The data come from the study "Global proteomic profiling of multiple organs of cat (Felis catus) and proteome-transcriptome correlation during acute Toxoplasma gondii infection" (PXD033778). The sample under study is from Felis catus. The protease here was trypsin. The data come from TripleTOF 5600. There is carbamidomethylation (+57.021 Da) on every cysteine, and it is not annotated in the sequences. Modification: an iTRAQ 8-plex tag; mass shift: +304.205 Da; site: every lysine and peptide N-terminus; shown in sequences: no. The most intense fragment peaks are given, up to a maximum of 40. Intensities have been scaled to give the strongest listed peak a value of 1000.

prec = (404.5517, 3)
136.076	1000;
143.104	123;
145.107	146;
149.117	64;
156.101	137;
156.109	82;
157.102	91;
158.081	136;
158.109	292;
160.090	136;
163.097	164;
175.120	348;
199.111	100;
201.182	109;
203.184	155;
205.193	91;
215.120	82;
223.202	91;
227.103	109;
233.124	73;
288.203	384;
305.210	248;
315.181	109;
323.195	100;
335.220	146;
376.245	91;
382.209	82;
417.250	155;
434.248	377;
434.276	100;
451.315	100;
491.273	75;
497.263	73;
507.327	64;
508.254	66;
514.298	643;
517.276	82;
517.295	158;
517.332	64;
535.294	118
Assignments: 136.08: imm Y, 175.12: y1, 227.10: internal PE, 288.20: y2, 305.21: intact tag, 417.25: y3, 434.25: b1, 497.26: y4-NH3, 514.30: y4, 517.30: b2-H2O, 535.29: b2
Sequence: ETYPELR
Est. probability: 99%
Mods: only the fixed ones
Molecular formula: C47[13C]7H86N13[15N]O17
Monoisotopic mass: 1210.6501 Da
Share of listed intensity explained: 53%
Bonds covered: 6 of 6
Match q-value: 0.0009
Organism: Felis catus
Measured neutral mass: 1210.633 Da
Order not fixed by the main ion series: none